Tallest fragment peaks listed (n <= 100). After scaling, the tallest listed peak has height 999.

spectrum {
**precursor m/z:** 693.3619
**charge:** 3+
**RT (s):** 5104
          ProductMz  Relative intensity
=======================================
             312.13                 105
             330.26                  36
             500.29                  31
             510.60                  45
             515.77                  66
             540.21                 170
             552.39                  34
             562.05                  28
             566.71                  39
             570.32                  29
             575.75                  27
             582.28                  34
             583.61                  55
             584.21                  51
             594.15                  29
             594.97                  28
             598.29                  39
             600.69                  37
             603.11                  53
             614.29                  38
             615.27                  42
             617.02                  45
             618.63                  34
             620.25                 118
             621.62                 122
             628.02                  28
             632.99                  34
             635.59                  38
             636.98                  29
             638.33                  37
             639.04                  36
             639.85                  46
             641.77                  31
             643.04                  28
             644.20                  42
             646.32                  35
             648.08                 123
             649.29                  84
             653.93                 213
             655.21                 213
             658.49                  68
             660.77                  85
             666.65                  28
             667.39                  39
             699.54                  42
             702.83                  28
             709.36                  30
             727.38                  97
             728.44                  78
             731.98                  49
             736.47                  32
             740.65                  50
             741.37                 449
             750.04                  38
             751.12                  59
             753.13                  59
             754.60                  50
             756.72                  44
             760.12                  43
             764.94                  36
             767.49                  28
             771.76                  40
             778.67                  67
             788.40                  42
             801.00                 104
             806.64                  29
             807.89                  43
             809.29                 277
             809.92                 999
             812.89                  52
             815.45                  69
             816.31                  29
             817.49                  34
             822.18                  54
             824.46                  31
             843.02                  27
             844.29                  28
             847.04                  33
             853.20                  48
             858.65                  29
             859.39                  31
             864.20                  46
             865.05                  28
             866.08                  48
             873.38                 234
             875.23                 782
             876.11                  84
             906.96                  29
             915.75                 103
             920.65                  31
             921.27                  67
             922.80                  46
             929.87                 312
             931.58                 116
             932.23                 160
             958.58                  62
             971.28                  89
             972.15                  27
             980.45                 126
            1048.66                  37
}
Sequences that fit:
1. DTLMHEFRTGSSRILITT | 0.99
Modified residues: none
Chemical formula: C89H148N26O29S
Calculated mass: 2077.0626 Da
Error: +0.6 ppm
Intensity explained: 51%
Cleavages seen: 9 of 17
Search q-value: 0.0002
Source protein: ATP-dependent RNA helicase eIF4A (tif1, P47943)
Residues: 298-315
Residues the ladder does not order: F7-R8, T9-I16
Fragment assignments: 809.92 -> y14++ | 875.23 -> y15++ | 741.37 -> y13++ | 929.87 -> b16++ | 873.38 -> b15++ or y8-NH3 | 653.93 -> b17+++ | 655.21 -> y17+++ | 540.21 -> y14+++ | 980.45 -> b17++ | 621.62 -> y16+++ | 620.25 -> b16+++ | 931.58 -> y16++ | 312.13 -> b3-H2O | 727.38 -> b6 | 971.28 -> b17-H2O++ | 598.29 -> b5 | 1048.66 -> y10 | 330.26 -> b3

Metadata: Sample source (organism): Schizosaccharomyces pombe OY26. Conditions of this sample: strain: oy26; material: whole cell lysate; extract: in-gel digest with AspN. Peptides were generated by digestion with Asp-N. How were the spectra acquired? On LTQ Orbitrap Elite, using CID. The fragment scans are low resolution (about ±0.5 m/z).